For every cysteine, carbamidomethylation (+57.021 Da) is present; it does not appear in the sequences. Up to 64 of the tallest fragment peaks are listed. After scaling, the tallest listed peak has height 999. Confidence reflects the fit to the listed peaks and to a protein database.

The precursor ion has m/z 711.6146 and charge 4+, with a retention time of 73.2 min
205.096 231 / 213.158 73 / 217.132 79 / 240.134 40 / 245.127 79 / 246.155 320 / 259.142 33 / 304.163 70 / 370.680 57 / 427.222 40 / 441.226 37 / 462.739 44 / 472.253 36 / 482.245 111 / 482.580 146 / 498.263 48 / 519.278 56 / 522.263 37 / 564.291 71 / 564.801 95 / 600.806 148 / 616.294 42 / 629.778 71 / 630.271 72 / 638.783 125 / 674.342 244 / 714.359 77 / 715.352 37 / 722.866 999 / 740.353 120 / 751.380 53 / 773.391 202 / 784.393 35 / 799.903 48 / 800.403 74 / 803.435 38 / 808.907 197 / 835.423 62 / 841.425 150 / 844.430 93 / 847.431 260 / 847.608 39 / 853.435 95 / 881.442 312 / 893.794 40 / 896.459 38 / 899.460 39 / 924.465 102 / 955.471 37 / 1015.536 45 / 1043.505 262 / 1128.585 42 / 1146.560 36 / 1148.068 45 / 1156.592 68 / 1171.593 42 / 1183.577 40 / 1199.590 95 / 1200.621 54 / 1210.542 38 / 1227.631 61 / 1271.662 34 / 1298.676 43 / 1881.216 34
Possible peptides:
- FGVPIRDEELAATPFYRPPAGSPEAR: 0.99
Theoretical neutral mass: 2842.4402 Da
Precursor error: -3.8 ppm
Cleavages seen: 16 of 25
Organism: Nitrospira moscoviensis
Order not fixed by the main ion series: P4-E9, P19-A20, G21-S22, P23-E24, A25-R26
Peak identities:
m/z 246.155: y2
m/z 472.253: y4
m/z 616.294: y6
m/z 784.393: y8
m/z 881.442: y9
m/z 441.226: y9^2
m/z 519.278: y10^2
m/z 1200.621: y11
m/z 600.806: y11^2
m/z 674.342: y12^2
m/z 722.866: y13^2
m/z 482.245: y13^3
m/z 773.391: y14^2
m/z 808.907: y15^2
m/z 844.430: y16^2
m/z 847.431: y23^3
m/z 899.460: y25^3
m/z 205.096: b2
m/z 304.163: b3
m/z 1043.505: b9
m/z 522.263: b9^2
m/z 1156.592: b10
m/z 1227.631: b11
m/z 1298.676: b12
m/z 1183.577: y11-NH3
m/z 714.359: y13-NH3^2
m/z 799.903: y15-H2O^2
m/z 800.403: y15-NH3^2
m/z 835.423: y16-H2O^2
m/z 896.459: b8-H2O
m/z 217.132: internal-PF-CO
m/z 245.127: internal-PF
m/z 564.291: internal-PFYR
m/z 740.353: internal-PIRDEE
m/z 482.580: y13^3 M+1

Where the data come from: Sample origin: Nitrospira moscoviensis. Sample details: run type: fraction series; strain: M-1; genome: NZ_CP011801.1; material: cells; medium: NOB mineral salts medium with nitrite; setting: membrane bioreactor, steady state; extract: soluble protein fraction, high pH reversed-phase fractionated; fraction: high pH fraction 6. The protease here was trypsin. Run on Q Exactive.